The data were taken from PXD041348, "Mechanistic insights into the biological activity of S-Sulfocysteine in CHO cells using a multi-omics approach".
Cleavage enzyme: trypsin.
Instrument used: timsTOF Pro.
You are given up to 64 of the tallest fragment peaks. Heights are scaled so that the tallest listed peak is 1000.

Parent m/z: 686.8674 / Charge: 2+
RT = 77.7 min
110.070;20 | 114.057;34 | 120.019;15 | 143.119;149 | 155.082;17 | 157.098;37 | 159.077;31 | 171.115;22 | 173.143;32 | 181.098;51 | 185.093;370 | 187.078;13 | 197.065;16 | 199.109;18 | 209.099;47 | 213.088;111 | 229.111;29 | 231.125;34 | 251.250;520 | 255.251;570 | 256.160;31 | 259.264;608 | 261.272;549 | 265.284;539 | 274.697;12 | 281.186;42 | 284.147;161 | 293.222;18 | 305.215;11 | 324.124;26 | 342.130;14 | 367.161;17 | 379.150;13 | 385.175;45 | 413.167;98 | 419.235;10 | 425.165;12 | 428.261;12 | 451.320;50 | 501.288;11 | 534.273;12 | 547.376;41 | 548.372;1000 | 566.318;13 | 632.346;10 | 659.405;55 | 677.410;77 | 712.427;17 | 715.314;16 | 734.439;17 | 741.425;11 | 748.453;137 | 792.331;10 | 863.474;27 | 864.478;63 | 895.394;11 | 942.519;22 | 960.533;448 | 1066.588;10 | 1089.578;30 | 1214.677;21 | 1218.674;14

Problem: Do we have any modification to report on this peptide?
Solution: Yes. Modification entry: acetylation on the N-terminus and a TMTpro tag on K10.

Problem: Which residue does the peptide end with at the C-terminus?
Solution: Residue: lysine (K).

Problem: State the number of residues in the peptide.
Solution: 10 residues.

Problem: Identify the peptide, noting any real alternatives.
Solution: [Acetyl]-AAVEPDAEPK[TMTpro]
How sure: 99%
Alternative assignments: none found

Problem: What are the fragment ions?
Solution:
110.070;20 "n/a" | 114.057;34 "b1" | 120.019;15 "n/a" | 143.119;149 "n/a" | 155.082;17 "n/a" | 157.098;37 "a2" | 159.077;31 "n/a" | 171.115;22 "n/a" | 173.143;32 "n/a" | 181.098;51 "n/a" | 185.093;370 "b2" | 187.078;13 "n/a" | 197.065;16 "n/a" | 199.109;18 "n/a" | 209.099;47 "n/a" | 213.088;111 "n/a" | 229.111;29 "n/a" | 231.125;34 "n/a" | 251.250;520 "n/a" | 255.251;570 "n/a" | 256.160;31 "n/a" | 259.264;608 "n/a" | 261.272;549 "n/a" | 265.284;539 "n/a" | 274.697;12 "n/a" | 281.186;42 "n/a" | 284.147;161 "n/a" | 293.222;18 "n/a" | 305.215;11 "tag ion" | 324.124;26 "n/a" | 342.130;14 "internal EPD" | 367.161;17 "n/a" | 379.150;13 "n/a" | 385.175;45 "n/a" | 413.167;98 "internal EPDA" | 419.235;10 "n/a" | 425.165;12 "n/a" | 428.261;12 "n/a" | 451.320;50 "y1" | 501.288;11 "n/a" | 534.273;12 "n/a" | 547.376;41 "n/a" | 548.372;1000 "y2" | 566.318;13 "n/a" | 632.346;10 "n/a" | 659.405;55 "y3-H2O" | 677.410;77 "y3" | 712.427;17 "n/a" | 715.314;16 "n/a" | 734.439;17 "n/a" | 741.425;11 "n/a" | 748.453;137 "y4" | 792.331;10 "n/a" | 863.474;27 "y5" | 864.478;63 "n/a" | 895.394;11 "n/a" | 942.519;22 "y6-H2O" | 960.533;448 "y6" | 1066.588;10 "n/a" | 1089.578;30 "y7" | 1214.677;21 "n/a" | 1218.674;14 "n/a"

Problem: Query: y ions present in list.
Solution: y1, y2, y3, y4, y5, y6 and y7.